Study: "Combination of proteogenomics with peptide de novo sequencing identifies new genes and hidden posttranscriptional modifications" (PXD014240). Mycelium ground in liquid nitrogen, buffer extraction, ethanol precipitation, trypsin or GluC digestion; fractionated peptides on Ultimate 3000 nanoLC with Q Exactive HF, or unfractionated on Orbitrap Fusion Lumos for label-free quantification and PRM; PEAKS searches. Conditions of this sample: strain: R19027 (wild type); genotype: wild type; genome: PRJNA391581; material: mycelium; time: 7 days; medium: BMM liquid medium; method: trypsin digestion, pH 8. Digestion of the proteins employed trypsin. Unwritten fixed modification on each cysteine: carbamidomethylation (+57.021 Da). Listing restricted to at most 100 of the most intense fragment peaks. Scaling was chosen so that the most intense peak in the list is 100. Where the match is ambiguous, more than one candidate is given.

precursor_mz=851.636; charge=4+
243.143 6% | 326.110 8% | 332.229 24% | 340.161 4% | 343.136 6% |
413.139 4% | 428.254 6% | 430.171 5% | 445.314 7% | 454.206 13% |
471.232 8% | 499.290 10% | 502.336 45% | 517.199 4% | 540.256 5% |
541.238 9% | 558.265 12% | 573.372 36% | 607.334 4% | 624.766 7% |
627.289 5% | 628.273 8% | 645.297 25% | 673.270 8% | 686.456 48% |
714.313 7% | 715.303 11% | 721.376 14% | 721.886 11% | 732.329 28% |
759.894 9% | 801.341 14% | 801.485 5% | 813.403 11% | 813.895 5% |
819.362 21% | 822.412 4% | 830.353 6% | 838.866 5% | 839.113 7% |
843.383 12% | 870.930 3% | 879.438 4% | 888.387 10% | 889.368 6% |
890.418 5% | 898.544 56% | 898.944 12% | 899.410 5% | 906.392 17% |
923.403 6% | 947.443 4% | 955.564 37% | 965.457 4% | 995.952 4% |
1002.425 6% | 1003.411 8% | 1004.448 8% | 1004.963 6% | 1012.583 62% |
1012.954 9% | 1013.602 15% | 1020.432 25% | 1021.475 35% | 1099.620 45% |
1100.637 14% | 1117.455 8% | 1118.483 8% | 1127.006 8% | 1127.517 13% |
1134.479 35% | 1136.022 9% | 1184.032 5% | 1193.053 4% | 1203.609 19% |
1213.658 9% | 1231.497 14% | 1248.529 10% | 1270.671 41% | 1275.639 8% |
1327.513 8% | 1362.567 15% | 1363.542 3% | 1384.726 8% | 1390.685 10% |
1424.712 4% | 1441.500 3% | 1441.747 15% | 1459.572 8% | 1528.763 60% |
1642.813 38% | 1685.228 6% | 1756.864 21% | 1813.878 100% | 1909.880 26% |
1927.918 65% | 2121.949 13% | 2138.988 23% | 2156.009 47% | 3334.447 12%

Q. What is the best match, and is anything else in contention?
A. KNNNSSSSSNNNNNNGNNSGNGNSGGPDLAGLGKK
Assignment confidence: 99%

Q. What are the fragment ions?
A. y20 1813.88 | y21 1927.92 | y11 1012.58 | y17 1528.76 | y9 898.54 | y7 686.46 | y23 2156.01 | y12 1099.62 | y5 502.34 | y14 1270.67 | y18 1642.81 | y10 955.56 | y6 573.37 | b11 1134.48 | y22 2+ 1021.48 | b7 732.33 | b10 1020.43 | b6 645.30 | y3 332.23 | y23-NH3 2138.99 | y19 1756.86 | b8 819.36 | b9 906.39 | b13 1362.57 | y16 1441.75 | b12-NH3 1231.50 | b8-H2O 801.34 | y16 2+ 721.38 | b4-NH3 454.21 | y24-NH3 2+ 13C 1127.52 | y20-NH3 2+ 898.94 | b5 558.27 | y18-NH3 2+ 813.40 | b7-NH3 715.30 | b9-H2O 888.39 | b12 1248.53 | b5-NH3 541.24 | y13 1213.66 | b10-NH3 1003.41 | b6-NH3 628.27 | b14-NH3 1459.57 | b11-NH3 1117.46 | y15 1384.73 | b4 471.23 | b13-NH3 2+ 673.27 | y24-NH3 2+ 1127.01 | b12 2+ 624.77 | y4 445.31 | b7-H2O 714.31 | int NNN 343.14 | b10-H2O 1002.43 | b9-NH3 889.37 | b2 243.14 | b5-H2O 540.26 | y25-NH3 2+ 1184.03 | int NNNS 430.17 | y8 801.49 | b6-H2O 627.29 | y13 2+ 607.33 | b3-NH3 340.16 | y16-NH3 1424.71

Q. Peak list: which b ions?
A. b2, b4, b5, b6, b7, b8, b9, b10, b11, b12 and b13.